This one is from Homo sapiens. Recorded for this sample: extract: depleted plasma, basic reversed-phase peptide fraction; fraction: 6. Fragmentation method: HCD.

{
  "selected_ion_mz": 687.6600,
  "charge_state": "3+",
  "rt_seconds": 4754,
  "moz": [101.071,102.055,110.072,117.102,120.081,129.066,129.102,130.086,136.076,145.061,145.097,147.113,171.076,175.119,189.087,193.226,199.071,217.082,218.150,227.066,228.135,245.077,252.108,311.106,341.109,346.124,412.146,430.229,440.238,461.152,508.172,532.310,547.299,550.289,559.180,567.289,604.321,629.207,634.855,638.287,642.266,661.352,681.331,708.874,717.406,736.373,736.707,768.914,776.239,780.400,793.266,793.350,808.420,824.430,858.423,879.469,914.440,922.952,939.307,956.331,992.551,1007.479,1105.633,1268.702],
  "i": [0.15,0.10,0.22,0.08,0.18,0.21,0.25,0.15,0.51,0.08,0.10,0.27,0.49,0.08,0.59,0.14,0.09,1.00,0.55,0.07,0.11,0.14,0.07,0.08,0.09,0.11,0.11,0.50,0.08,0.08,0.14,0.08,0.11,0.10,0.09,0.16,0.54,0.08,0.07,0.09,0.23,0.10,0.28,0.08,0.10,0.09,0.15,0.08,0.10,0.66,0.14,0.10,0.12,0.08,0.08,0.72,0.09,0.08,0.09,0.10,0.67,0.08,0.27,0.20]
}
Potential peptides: {"TDEDNAM[Oxidation]YLLVVNHPDAK": "almost certain"}
Mods: oxidation on M7; Monoisotopic mass: 2059.9521 Da; Precursor mass error: +3.0 ppm; Intensity explained: 68%; Bond coverage: 13 of 17; Source protein: Serum paraoxonase/arylesterase 1 (PON1, P27169); Residues: 121-138; Neutral mass: 2059.958 Da
Annotated peaks:
ion	m/z
y1 +K	147.113
y2 +A	218.150
y4 +PD	430.229
y5 +H	567.289
y6 +N	681.331
y7 +V	780.400
y8 +V	879.469
y8++	440.238
y9 +L	992.551
y10 +L	1105.633
y11 +Y	1268.702
y11++	634.855
y15++	858.423
y16++ +E	922.952
b2 +TD	217.082
b3 +E	346.124
b4 +D	461.152
b7 +NAM[Oxidation]	793.266
b8 +Y	956.331
y1-H2O	129.102
y1-NH3	130.086
y16-NH3++	914.440
b2-H2O	199.071
b6-NH3	629.207
b7-NH3	776.239
b8-NH3	939.307
a2	189.087
int. DE-H2O	227.066
int. DE	245.077
int. NH	252.108
int. M[Oxidation]Y	311.106
Imm-E	102.055
Imm-H	110.072
Imm-Y	136.076